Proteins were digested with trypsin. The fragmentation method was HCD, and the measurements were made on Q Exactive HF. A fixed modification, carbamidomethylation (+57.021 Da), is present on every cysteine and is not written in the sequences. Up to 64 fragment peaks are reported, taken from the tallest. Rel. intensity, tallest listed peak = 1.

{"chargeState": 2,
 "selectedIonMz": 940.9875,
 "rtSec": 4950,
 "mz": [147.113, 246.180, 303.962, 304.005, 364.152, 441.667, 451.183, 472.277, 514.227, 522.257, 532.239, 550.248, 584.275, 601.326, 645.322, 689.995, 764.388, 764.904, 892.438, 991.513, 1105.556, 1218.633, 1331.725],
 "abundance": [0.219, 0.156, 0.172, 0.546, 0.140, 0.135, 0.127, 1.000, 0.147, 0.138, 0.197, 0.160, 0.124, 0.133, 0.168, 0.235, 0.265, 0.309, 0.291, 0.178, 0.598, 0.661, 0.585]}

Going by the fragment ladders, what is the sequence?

The 2+ precursor ion, m/z 940.9875, has neutral mass 1879.960 Da.

The y series is read from the C-terminus and starts from water plus a proton (19.018):
y1 147.113: +128.095 = K
y2 246.180: +99.067 = V
y4 472.277: +226.097 = a gap that could be E + P
y5 601.326: +129.049 = E
y6 764.388: +163.062 = Y
y7 892.438: +128.050 = Q
y8 991.513: +99.075 = V
y9 1105.556: +114.043 = N
y10 1218.633: +113.077 = L/I
y11 1331.725: +113.092 = L/I
Delta mass, final y ion to intact peptide (MH+): 549.24 = a gap of unknown composition

b ladder as read from the N-terminus, with a proton (1.007) as the base:
b(n) 364.152: +363.145 = a gap of unknown composition
b(n) 451.183: +87.031 = S
b(n) 550.248: +99.065 = V

Result: [gap 363.145]SVLLNVQYE[gap 226.097]VK, incomplete where a mass is shown. L is written for L/I.

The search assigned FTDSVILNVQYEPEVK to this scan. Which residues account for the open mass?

363.145 = FTD (calculated 363.143)
226.097 = PE (calculated 226.095)
Peptide mass: 1879.957 Da (calculated).

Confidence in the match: 0.99
Fragment matches: 147.113 [y1], 246.180 [y2], 472.277 [y4], 601.326 [y5], 764.388 [y6], 892.438 [y7], 991.513 [y8], 1105.556 [y9], 1218.633 [y10], 1331.725 [y11], 364.152 [b3], 451.183 [b4], 550.248 [b5], 532.239 [b5-H2O], 645.322 [b6-H2O], 522.257 [a5]